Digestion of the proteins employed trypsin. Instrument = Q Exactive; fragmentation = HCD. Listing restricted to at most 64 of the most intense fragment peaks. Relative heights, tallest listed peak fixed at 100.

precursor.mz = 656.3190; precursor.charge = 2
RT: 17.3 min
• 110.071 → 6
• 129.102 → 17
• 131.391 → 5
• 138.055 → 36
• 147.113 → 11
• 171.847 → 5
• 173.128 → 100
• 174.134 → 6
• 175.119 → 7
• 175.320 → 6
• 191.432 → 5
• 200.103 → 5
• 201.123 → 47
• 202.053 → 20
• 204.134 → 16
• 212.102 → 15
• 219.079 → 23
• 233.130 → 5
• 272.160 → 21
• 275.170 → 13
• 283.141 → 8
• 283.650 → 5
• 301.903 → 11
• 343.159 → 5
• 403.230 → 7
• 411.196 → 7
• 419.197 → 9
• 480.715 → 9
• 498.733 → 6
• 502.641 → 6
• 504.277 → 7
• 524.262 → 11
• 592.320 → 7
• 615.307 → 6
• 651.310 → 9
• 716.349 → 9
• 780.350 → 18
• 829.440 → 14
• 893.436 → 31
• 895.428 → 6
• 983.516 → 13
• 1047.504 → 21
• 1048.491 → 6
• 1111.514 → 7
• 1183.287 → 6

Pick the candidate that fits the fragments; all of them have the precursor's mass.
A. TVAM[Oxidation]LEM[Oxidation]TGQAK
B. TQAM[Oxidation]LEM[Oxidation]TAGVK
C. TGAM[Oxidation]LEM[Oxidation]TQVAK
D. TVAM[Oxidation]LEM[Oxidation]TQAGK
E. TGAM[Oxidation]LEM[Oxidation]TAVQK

It's D: TVAM[Oxidation]LEM[Oxidation]TQAGK.

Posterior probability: 0.99
Ions assigned: 129.102: y1-H2O, 147.113: y1, 173.128: a2, 174.134: a2 13C, 200.103: internal-QA, 201.123: b2, 204.134: y2, 219.079: internal-AM[Oxidation], 272.160: b3, 275.170: y3, 403.230: y4, 419.197: b4, 504.277: y5, 651.310: y6, 780.350: y7, 829.440: y8-CH4SO, 893.436: y8, 1111.514: y10